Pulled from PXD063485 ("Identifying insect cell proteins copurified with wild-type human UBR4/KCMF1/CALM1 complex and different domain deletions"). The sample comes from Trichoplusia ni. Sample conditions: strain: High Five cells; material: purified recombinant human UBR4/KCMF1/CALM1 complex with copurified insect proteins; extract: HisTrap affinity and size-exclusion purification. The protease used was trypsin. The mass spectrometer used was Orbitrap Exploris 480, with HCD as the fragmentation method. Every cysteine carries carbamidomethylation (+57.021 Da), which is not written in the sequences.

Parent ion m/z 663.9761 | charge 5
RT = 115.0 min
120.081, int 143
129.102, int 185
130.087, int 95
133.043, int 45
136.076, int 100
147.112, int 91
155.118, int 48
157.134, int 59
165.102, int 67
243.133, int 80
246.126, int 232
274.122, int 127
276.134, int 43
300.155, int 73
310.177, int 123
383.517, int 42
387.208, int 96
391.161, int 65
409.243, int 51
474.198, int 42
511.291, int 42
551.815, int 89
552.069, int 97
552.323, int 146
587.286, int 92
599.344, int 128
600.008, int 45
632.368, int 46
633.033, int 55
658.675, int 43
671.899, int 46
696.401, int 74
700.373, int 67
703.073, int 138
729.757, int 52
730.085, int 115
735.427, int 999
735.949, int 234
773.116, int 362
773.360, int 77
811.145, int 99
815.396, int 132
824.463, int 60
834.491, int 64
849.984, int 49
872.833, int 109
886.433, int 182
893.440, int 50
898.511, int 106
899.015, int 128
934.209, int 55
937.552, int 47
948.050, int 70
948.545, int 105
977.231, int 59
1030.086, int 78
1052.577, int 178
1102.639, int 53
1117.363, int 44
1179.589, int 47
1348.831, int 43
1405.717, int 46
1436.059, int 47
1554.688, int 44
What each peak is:
129.102 → y1-H2O
130.087 → y1-NH3
133.043 → a1
136.076 → imm(Y)
147.112 → y1
243.133 → internal IE
246.126 → a2
274.122 → b2
300.155 → internal ALD
310.177 → y2
387.208 → b3
409.243 → y3
587.286 → b5
700.373 → b6
703.073 → y18+++
735.427 → y19+++
773.116 → y20+++
815.396 → b7
834.491 → y22+++
872.833 → y23+++
886.433 → b8
934.209 → y25+++
977.231 → y26+++
1102.639 → y19++
First choice: CLIEALDAILPPARPTDKPLRLPLQDVYK
ID confidence: fairly confident
Lower-ranked matches: none found
PTMs: only the fixed ones
Chemical formula: C151H251N39O42S
Cleavages seen: 13 of 28
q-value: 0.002
Neutral mass: 3314.844 Da
Order taken from the database: C1-L2, P12-D26